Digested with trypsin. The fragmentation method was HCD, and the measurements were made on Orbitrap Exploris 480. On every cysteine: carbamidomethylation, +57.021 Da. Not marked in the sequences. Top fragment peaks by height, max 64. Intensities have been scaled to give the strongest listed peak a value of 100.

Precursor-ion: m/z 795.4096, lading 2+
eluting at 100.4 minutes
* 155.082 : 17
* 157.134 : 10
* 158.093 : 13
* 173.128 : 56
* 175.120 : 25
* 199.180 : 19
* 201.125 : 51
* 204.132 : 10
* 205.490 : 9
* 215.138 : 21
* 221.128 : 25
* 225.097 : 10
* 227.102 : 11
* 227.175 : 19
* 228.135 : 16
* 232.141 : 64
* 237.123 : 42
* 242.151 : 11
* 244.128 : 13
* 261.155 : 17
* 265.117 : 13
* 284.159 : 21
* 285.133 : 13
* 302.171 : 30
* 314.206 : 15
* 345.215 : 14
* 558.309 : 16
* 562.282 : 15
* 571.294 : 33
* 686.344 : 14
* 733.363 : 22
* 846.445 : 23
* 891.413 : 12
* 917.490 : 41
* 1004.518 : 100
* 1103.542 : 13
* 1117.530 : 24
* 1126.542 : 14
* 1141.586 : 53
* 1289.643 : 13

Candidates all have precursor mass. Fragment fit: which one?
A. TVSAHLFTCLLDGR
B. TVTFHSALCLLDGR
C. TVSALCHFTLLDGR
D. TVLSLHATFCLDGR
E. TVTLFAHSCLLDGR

Answer: B

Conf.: high
Peak labels:
158.09,y1-NH3
173.13,a2
175.12,y1
199.18,internal-LL-CO
201.13,b2
225.10,internal-HS
227.18,internal-LL
232.14,y2
284.16,b3-H2O
285.13,internal-FH
302.17,b3
562.28,y10-H2O++
571.29,y10++
686.34,y12-H2O++
733.36,y6
846.45,y7
917.49,y8
1004.52,y9
1141.59,y10